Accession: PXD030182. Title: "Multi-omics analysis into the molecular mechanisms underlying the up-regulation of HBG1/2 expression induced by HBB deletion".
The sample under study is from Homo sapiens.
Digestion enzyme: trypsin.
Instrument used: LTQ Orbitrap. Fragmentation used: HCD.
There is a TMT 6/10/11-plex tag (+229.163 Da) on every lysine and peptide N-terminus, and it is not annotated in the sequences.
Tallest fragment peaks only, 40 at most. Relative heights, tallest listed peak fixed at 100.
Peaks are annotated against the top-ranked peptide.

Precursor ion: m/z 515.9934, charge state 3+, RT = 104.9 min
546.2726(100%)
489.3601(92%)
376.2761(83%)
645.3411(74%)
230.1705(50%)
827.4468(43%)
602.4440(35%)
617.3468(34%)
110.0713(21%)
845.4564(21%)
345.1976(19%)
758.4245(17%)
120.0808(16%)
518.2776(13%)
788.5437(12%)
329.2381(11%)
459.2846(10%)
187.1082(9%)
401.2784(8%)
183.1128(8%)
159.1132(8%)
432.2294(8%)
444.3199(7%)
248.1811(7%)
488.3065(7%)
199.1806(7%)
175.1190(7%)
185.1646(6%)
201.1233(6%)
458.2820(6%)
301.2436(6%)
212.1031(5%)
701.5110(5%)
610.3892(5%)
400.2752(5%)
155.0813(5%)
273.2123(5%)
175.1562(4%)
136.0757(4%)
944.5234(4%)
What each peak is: 376.2761: y(1) | 489.3601: y(2) | 602.4440: y(3) | 701.5110: y(4) | 788.5437: y(5) | 345.1976: b(1) | 432.2294: b(2) | 546.2726: b(3) | 645.3411: b(4) | 758.4245: b(5) | 845.4564: b(6) | 944.5234: b(7) | 827.4468: b(6)-H2O | 518.2776: a(3) | 617.3468: a(4) | 159.1132: int(SV-CO) | 183.1128: int(LS-H2O) | 187.1082: int(SV) | 201.1233: int(LS) | 230.1705: cleaved tag
Peptide matches: {"DSNVLSVIIK": "99%"}
Molecular formula: C64[13C]8H126N14[15N]2O20
Theoretical neutral mass: 1544.9543 Da
Mass error: +2.6 ppm
Intensity explained: 81%
Residues whose order the peaks leave open: none